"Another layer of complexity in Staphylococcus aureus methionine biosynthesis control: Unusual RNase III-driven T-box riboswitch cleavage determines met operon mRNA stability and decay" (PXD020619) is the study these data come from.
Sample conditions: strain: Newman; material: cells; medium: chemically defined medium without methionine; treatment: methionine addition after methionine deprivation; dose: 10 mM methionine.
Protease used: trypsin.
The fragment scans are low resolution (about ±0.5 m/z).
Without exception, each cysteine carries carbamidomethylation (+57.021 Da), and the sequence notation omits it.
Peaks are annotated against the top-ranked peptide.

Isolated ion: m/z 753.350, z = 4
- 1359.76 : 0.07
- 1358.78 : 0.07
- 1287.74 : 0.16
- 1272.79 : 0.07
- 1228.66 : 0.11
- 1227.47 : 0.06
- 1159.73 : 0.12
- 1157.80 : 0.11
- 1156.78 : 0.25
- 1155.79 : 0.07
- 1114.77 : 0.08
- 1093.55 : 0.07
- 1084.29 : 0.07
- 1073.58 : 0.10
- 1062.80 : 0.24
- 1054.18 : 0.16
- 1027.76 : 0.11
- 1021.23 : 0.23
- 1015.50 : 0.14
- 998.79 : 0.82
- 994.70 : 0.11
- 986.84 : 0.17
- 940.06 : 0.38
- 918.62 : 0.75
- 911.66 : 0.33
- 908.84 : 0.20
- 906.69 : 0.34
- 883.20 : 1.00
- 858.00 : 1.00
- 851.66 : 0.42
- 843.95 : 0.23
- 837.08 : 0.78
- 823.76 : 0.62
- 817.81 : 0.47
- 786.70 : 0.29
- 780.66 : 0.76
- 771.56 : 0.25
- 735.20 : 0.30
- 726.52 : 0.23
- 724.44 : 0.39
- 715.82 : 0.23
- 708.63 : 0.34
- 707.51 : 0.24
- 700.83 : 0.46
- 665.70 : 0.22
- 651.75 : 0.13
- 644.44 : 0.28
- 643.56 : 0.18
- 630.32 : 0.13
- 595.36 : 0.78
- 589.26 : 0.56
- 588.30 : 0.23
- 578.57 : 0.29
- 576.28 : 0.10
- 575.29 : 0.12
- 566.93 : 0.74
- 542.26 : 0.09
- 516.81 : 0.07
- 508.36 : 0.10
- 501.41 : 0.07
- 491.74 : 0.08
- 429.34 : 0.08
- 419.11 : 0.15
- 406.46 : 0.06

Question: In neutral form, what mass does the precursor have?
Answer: 3009.371 Da, calculated as (m/z − 1.00728) × 4.

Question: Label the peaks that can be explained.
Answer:
419.11	y3 +FPR
429.34	y7²⁺
566.93	y9²⁺ +FQ
595.36	y10²⁺ +G
651.75	y11²⁺ +L
715.82	y12²⁺ +Q
780.66	y13²⁺ +E
837.08	y14²⁺ +I
918.62	y15²⁺ +Y
998.79	y16²⁺ +C
1062.80	y17²⁺ +Q
708.63	y17³⁺
1272.79	y21²⁺
724.44	b7
1015.50	b9 +YQ
508.36	b9²⁺
588.30	b10²⁺ +C
726.52	b12²⁺ +YI
911.66	b15²⁺ +EQL
940.06	b16²⁺ +G
771.56	y13-H2O²⁺
1287.74	b22-H2O²⁺

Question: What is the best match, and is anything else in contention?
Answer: THDLDAAYQCYIEQLGFQHVSDFPR
Probability: 99%

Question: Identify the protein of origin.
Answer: Bleomycin resistance protein (NWMN_2420, A0A0H3KF41), residues 176 to 200.

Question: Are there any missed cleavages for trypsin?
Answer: There are none.

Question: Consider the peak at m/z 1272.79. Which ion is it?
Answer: mz=1272.79; ion=y21²⁺; description=the last 21 residues (DAAYQCYIEQLGFQHVSDFPR), charge 2+